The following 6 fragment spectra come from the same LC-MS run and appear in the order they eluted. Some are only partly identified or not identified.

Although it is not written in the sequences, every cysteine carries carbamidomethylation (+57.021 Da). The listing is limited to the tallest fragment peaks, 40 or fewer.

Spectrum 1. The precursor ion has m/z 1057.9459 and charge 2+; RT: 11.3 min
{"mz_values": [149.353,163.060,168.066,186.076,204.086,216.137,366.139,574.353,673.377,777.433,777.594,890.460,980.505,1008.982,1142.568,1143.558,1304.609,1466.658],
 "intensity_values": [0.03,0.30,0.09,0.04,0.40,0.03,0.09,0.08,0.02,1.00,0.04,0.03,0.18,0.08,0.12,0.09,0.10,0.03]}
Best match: unknown
Precursor neutral mass: 2113.877 Da

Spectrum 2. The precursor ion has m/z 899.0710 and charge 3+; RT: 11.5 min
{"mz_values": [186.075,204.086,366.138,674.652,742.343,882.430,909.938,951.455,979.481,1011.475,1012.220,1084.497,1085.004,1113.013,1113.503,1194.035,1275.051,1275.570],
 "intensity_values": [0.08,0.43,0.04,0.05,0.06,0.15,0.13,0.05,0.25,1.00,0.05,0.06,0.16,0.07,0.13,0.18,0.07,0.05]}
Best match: unknown
Precursor neutral mass: 2694.191 Da

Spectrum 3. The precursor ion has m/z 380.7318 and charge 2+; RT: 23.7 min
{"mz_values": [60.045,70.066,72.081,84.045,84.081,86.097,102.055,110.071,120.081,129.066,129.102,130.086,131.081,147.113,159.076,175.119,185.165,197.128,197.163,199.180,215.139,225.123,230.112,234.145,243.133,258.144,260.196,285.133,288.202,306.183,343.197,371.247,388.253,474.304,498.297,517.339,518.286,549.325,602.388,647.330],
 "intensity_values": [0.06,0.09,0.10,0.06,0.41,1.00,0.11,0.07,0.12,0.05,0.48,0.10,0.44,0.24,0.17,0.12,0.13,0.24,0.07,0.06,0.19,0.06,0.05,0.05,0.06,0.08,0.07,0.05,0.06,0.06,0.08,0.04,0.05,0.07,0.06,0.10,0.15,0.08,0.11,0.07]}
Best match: SASAALIK (25%)
Precursor neutral mass: 759.449 Da
Peak labels:
mz,ion
147.113,y1
260.196,y2
602.388,y6
159.076,b2
129.102,y1-H2O
130.086,y1-NH3
60.045,a1
131.081,a2
230.112,int. ASA
343.197,int. SAAL
84.081,imm. K-NH3
86.097,imm. L/I

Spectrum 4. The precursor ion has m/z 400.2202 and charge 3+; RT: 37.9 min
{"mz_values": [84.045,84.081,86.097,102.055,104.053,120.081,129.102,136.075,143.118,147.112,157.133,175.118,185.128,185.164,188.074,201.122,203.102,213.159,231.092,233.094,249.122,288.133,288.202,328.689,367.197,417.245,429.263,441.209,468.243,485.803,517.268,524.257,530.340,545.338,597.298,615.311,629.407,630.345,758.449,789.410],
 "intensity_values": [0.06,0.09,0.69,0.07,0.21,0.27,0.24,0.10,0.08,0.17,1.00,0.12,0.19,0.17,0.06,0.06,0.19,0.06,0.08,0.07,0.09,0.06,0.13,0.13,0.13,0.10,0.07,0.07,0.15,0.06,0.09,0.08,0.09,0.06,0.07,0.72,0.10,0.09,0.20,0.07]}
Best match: (pyro)-QLDKEGKIER (55%)
Precursor neutral mass: 1197.639 Da
Peak labels:
mz,ion
175.118,y1
417.245,y3
545.338,y4
468.243,b4
84.045,a1
84.081,imm. K-NH3
86.097,imm. L/I
102.055,imm. E

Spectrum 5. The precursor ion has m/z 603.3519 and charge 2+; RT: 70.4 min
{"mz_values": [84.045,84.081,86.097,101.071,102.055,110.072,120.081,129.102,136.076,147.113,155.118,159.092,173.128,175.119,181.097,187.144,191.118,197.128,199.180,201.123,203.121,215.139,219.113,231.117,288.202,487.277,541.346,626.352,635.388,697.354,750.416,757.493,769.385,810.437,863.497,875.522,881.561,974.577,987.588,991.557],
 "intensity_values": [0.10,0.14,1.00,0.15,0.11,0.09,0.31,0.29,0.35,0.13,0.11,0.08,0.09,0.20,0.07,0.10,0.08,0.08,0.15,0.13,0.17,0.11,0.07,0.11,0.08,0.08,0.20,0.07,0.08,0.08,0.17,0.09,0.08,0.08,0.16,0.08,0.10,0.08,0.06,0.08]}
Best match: LTQIDTFVLR (90%)
Precursor neutral mass: 1204.689 Da
Peak labels:
mz,ion
175.119,y1
288.202,y2
635.388,y5
750.416,y6
863.497,y7
991.557,y8
215.139,b2
487.277,y8-H2O²⁺
197.128,b2-H2O
187.144,a2
84.045,imm. Q-NH3
86.097,imm. L/I
101.071,imm. Q
120.081,imm. F

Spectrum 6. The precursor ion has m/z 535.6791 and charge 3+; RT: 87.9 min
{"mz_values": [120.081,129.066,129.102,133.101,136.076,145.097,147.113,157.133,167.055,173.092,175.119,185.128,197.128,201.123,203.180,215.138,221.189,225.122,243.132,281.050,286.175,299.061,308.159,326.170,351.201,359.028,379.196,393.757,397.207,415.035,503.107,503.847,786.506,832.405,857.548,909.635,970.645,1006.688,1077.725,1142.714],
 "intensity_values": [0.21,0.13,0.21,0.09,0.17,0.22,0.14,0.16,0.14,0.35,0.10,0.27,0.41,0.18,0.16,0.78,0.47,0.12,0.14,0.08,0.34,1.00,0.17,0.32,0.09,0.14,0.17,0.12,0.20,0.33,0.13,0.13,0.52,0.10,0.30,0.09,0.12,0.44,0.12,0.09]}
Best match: no peptide assigned
Precursor neutral mass: 1604.015 Da

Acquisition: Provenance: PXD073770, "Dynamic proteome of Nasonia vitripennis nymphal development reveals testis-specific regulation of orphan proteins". The biological source of the sample is Nasonia vitripennis. The enzyme used for digestion was trypsin. The spectra were recorded on Q Exactive HF.